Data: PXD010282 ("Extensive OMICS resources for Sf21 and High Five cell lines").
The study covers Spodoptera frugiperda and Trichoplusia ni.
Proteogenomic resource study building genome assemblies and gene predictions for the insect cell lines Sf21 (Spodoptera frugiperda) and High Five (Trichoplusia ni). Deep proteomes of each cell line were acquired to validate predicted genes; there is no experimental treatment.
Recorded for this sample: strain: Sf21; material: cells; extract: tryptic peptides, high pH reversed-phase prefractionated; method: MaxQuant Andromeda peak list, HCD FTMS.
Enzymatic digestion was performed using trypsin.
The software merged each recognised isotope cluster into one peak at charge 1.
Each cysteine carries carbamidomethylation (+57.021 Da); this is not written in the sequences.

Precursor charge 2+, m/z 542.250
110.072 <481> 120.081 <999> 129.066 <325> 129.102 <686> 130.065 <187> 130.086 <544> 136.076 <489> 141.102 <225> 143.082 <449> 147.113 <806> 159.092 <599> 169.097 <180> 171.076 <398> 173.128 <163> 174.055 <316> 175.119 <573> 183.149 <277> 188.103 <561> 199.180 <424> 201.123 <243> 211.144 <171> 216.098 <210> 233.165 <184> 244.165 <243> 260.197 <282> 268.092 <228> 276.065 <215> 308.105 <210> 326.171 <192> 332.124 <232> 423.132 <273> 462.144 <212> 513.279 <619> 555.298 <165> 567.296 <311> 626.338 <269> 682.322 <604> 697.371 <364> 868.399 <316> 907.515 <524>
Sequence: NTWDCFIK
Estimated probability: 0.99
Could also be: none
Chemical formula: C49H70N12O14S
Calculated mass: 1082.4855 Da
Taxon: Spodoptera frugiperda
Annotated peaks: y1 +K 147.11, y2 +I 260.20, y4 +CF 567.30, y5 +D 682.32, y6 +W 868.40, b2 +NT 216.10, y1-18 129.10, y1-17 130.09, a2 188.10, int. DCF 423.13, int. WDC 462.14, F immonium 120.08, W immonium 159.09